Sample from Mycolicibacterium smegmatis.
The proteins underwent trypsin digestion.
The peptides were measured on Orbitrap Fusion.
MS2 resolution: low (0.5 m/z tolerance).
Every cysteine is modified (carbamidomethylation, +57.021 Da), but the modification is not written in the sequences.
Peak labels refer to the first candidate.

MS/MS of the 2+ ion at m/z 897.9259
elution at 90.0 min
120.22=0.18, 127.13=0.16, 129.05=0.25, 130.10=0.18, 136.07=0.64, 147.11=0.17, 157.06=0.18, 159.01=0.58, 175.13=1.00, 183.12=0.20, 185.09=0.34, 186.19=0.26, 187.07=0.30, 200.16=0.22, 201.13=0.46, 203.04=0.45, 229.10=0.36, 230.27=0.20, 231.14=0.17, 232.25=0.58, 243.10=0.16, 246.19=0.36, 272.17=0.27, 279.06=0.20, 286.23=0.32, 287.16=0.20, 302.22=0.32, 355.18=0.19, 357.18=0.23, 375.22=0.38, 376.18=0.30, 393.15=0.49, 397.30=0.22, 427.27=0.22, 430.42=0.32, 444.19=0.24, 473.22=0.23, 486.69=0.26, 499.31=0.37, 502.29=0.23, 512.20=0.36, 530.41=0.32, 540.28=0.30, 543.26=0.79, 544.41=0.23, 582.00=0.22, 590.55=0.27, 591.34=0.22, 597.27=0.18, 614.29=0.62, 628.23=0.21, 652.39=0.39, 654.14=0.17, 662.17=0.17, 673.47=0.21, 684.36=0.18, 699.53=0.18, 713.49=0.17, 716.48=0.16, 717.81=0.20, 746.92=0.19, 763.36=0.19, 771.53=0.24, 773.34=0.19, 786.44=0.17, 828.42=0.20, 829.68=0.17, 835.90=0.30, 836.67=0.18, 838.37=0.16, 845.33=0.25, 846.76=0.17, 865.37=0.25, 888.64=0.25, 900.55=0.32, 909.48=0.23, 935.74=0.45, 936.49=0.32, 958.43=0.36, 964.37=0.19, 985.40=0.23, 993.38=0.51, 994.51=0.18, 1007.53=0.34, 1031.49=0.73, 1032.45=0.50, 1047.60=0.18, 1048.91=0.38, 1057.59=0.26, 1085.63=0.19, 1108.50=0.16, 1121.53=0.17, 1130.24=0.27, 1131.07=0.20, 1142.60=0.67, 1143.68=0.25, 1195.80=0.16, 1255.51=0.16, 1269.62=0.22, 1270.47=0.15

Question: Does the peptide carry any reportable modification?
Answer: None to report.

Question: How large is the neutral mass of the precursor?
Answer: 1793.837 Da, obtained as 2 × (m/z − 1.00728).

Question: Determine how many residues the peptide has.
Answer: Residues: 16.

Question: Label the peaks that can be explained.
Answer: y1 +R 175.13, y2 +G 232.25, y5 +PVD 543.26, y6 +A 614.29, y7 +V 713.49, y10 +GEW 1085.63, y11 +G 1142.60, y12 +I 1255.51, b2 +YD 279.06, b3 +N 393.15, b4 +F 540.28, y6-NH3 597.27, b3-H2O 375.22, a4 512.20, immonium F 120.22, immonium W 159.01, y5 M+1 544.41, y11 M+1 1143.68

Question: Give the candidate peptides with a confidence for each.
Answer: {"YDNFIGGEWVAPVDGR": "99%"}

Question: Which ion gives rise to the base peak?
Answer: Ion y1 is the peak at m/z 175.13: the last residue (R), charge 1+.

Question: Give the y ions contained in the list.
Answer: y1, y2, y5, y6, y7, y10, y11 and y12.